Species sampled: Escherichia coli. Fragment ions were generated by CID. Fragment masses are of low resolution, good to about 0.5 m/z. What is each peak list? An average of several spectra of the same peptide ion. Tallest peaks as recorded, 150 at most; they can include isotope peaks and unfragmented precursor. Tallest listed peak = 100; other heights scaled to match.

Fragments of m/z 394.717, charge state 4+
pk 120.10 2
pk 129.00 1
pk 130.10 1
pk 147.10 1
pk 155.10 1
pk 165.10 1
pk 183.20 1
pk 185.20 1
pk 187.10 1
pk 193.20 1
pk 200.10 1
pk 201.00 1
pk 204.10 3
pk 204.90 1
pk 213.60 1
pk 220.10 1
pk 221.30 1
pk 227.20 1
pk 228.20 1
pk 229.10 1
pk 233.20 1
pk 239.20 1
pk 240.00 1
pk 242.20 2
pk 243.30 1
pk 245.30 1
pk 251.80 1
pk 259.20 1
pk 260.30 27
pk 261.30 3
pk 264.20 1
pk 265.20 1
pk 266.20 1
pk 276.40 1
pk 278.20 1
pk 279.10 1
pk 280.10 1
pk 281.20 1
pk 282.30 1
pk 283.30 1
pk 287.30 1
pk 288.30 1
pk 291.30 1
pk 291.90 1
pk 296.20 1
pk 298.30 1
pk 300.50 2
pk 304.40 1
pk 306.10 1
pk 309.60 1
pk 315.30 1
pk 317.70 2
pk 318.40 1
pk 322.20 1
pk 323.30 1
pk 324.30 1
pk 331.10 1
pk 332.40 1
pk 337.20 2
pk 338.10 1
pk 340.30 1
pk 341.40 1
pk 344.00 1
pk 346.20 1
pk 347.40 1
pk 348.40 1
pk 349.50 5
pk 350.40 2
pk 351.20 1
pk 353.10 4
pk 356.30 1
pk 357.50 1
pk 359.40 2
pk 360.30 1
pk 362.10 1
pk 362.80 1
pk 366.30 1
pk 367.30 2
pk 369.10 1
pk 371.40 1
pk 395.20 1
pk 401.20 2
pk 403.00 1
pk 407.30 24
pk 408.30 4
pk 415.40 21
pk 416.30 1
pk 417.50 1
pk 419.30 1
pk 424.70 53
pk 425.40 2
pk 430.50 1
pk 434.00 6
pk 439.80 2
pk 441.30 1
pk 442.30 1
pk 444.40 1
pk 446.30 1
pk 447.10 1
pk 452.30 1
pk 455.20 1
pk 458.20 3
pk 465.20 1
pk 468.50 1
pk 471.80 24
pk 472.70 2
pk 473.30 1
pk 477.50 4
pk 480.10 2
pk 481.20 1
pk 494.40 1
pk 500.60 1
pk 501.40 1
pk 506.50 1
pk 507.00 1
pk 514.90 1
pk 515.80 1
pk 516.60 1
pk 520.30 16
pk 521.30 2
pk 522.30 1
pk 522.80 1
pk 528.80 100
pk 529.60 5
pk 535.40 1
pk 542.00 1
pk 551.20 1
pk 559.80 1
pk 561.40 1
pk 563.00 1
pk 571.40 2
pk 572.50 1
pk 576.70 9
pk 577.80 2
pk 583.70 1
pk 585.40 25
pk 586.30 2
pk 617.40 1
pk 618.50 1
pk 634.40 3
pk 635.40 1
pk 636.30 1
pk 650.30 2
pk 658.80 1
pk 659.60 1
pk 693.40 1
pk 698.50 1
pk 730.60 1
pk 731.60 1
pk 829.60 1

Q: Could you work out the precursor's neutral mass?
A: A neutral mass of 1574.839 Da follows from (m/z − 1.00728) × 4.

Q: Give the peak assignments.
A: y2 (260.30); y3 (407.30); y3 2+ (204.10); y4 (520.30); y5 (634.40); b6 2+ (415.40); b7 2+ (471.80); b8 2+ (528.80); b8 3+ (353.10); b9 2+ (585.40); b11 3+ (477.50); b9-H2O 2+ or b9-NH3 2+ (576.70); y3 iso1 (408.30); y4 iso1 (521.30); y5 iso1 (635.40)

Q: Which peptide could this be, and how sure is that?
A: RFHQEMLNLFLK
Reliability: 99%

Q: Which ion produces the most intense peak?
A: The ion at m/z 528.80 is b8 2+, corresponding to the first 8 residues (RFHQEMLN), charge 2+.

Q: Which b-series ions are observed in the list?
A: b6, b7, b8, b9 and b11.

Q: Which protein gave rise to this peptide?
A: Type II NADH:quinone oxidoreductase (ndh, P00393), residues 149 to 160.